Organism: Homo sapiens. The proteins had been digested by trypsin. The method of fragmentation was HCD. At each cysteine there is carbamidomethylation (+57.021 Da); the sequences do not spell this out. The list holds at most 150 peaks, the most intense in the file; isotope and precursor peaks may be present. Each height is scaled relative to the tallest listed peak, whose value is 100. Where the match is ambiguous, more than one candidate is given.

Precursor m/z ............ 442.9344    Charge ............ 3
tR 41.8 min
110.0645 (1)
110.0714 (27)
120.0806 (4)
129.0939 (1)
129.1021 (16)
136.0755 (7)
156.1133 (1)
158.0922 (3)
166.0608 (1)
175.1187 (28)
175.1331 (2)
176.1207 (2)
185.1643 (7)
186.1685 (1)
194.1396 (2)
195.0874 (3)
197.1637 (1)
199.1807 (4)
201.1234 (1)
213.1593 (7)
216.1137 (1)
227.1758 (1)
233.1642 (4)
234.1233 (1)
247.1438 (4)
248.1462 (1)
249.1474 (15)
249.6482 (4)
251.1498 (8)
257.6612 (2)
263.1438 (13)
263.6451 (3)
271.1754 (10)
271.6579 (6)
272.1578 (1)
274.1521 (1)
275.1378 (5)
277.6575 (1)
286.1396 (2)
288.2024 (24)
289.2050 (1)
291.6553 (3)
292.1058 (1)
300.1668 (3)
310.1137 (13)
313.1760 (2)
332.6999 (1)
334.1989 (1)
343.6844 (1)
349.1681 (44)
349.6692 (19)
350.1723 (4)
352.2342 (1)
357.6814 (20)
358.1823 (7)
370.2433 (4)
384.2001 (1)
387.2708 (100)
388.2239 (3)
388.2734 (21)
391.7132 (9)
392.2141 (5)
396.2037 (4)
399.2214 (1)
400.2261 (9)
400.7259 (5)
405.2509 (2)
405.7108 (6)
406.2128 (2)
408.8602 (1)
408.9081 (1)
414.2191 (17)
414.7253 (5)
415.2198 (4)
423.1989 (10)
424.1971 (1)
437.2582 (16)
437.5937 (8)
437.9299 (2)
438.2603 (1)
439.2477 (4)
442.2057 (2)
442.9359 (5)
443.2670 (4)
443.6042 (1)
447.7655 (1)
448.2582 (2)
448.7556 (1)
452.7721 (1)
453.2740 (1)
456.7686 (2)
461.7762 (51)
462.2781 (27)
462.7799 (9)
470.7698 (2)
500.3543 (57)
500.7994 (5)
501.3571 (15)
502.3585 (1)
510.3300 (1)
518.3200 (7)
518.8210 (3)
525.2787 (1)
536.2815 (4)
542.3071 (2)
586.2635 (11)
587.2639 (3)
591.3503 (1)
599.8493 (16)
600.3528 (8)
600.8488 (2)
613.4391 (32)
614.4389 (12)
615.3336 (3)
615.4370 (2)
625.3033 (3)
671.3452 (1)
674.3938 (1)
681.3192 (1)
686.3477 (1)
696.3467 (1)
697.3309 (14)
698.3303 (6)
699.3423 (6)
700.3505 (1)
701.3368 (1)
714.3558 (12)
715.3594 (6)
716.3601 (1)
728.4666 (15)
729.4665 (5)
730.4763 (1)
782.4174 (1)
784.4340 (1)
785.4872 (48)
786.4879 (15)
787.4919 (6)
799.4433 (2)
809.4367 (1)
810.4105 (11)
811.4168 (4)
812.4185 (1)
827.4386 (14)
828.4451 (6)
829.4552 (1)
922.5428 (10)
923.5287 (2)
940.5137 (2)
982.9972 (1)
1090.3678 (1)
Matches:
1. KYLHGDLIVIR, almost certain
Theoretical neutral mass: 1325.7820 Da
Precursor mass error: -0.4 ppm
Explained intensity: 83%
From protein: Chondroitin sulfate N-acetylgalactosaminyltransferase 2 (CSGALNACT2, Q8N6G5)
Protein positions: 465-475
Protein's organism: Homo sapiens
Observed mass: 1325.781 Da
Residues the ladder does not order: none
Fragment matches: immonium H (110.0714) | immonium Y (136.0755) | y1-NH3 (158.0922) | y1 (175.1187) | y1 isotope (176.1207) | internal IV-CO (185.1643) | internal IV-CO isotope (186.1685) | y3^2+ (194.1396) | internal HG (195.0874) | internal LI-CO (199.1807) | internal IV (213.1593) | internal LI (227.1758) | internal LH (251.1498) | b4-NH3^2+ (263.1438) | b4-NH3^2+ isotope (263.6451) | y2-NH3 (271.1754) | b4^2+ (271.6579) | b4^2+ isotope (272.1578) | b2-H2O (274.1521) | b2-NH3 (275.1378) | internal GDL (286.1396) | y2 (288.2024) | y2 isotope (289.2050) | b5-NH3^2+ (291.6553) | b5^2+ (300.1668) | internal HGD (310.1137) | b6-NH3^2+ (349.1681) | b6-NH3^2+ isotope (349.6692) | b6-NH3^2+ 2nd isotope (350.1723) | b6^2+ (357.6814) | b6^2+ isotope (358.1823) | y3-NH3 (370.2433) | y3 (387.2708) | b3-NH3 (388.2239) | y3 isotope (388.2734) | internal GDLI (399.2214) | b3 (405.2509) | b7-NH3^2+ (405.7108) | b7-NH3^2+ isotope (406.2128) | b7^2+ (414.2191) | internal LHGD (423.1989) | precursor-NH3^3+ (437.2582) | precursor-NH3^3+ isotope (437.5937) | precursor-NH3^3+ 2nd isotope (437.9299) | precursor-NH3^3+ 3rd isotope (438.2603) | precursor^3+ (442.9359) | precursor^3+ isotope (443.2670) | precursor^3+ 2nd isotope (443.6042) | y8-H2O^2+ (452.7721) | y8-H2O^2+ isotope (453.2740) | y8^2+ (461.7762) | y8^2+ isotope (462.2781) | y8^2+ 2nd isotope (462.7799) | b8^2+ (470.7698) | y4 (500.3543) | y4 isotope (501.3571) | y4 2nd isotope (502.3585) | y9^2+ (518.3200) | y9^2+ isotope (518.8210) | b4-NH3 (525.2787) | b4 (542.3071) | y10^2+ (599.8493) | y10^2+ isotope (600.3528) | y10^2+ 2nd isotope (600.8488) | y5 (613.4391) | y5 isotope (614.4389) | y5 2nd isotope (615.4370) | b6-H2O (696.3467) | b6-NH3 (697.3309) | b6-NH3 isotope (698.3303) | b6 (714.3558) | b6 isotope (715.3594) | b6 2nd isotope (716.3601) | y6 (728.4666) | y6 isotope (729.4665) | y6 2nd isotope (730.4763) | y7 (785.4872) | y7 isotope (786.4879) | y7 2nd isotope (787.4919) | a7 (799.4433) | b7-H2O (809.4367) | b7-NH3 (810.4105) | b7-NH3 isotope (811.4168) | b7-NH3 2nd isotope (812.4185) | b7 (827.4386) | b7 isotope (828.4451) | b7 2nd isotope (829.4552) | y8 (922.5428)